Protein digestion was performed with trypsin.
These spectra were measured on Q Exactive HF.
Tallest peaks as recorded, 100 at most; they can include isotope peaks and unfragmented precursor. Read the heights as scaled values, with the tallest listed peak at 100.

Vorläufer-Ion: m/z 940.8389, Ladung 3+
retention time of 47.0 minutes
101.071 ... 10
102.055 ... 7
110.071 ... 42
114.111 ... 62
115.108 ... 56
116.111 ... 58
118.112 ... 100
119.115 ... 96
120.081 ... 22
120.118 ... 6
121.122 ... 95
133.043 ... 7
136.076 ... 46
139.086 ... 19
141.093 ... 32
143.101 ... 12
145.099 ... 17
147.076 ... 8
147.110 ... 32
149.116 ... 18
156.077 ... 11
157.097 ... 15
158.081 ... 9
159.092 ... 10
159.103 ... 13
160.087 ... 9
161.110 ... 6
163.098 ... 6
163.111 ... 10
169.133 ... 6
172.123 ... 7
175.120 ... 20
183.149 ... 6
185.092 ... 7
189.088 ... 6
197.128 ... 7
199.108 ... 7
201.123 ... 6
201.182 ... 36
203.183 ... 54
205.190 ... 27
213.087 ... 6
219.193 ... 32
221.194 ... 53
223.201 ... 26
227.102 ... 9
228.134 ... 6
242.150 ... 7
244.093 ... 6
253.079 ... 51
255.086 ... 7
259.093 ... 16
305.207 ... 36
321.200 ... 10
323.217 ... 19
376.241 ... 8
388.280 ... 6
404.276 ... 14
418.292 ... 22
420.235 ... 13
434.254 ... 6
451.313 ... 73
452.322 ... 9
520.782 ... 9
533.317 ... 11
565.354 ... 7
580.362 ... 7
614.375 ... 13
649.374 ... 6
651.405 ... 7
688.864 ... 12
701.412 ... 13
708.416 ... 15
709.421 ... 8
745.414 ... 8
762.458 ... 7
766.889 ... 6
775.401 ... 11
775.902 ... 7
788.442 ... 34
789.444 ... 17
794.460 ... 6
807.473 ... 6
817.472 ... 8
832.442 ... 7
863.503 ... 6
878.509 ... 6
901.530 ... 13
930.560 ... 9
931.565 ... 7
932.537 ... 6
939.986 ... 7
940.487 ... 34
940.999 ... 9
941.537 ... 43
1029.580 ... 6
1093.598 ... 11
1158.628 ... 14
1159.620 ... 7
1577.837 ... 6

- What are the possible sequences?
  1. SK[+304.2054]ELTTEIDNNIEQISSYK[+304.2054] (99%)

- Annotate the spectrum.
  101.071 = imm. Q, 102.055 = imm. E, 114.111 = reporter ion, 115.108 = reporter ion, 116.111 = reporter ion, 118.112 = reporter ion, 119.115 = reporter ion, 120.118 = reporter ion, 121.122 = reporter ion, 136.076 = imm. Y, 451.313 = y1+, 614.375 = y2+, 649.374 = b3+, 701.412 = y3+, 762.458 = b4+, 766.889 = b11-NH3++, 775.401 = b11++, 775.902 = b11++ 13C, 788.442 = y4+, 789.444 = y4+ 13C, 863.503 = b5+, 901.530 = y5+, 1029.580 = y6+, 1093.598 = b7+, 1158.628 = y7+

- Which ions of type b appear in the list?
  b3, b4, b5, b7 and b11.

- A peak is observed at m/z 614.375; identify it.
  The peak at m/z 614.375 belongs to y2+, i.e. the last 2 residues (YK), charge 1+.

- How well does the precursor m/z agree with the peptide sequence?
  Calculated m/z 940.8411 implies an error of -2.3 ppm.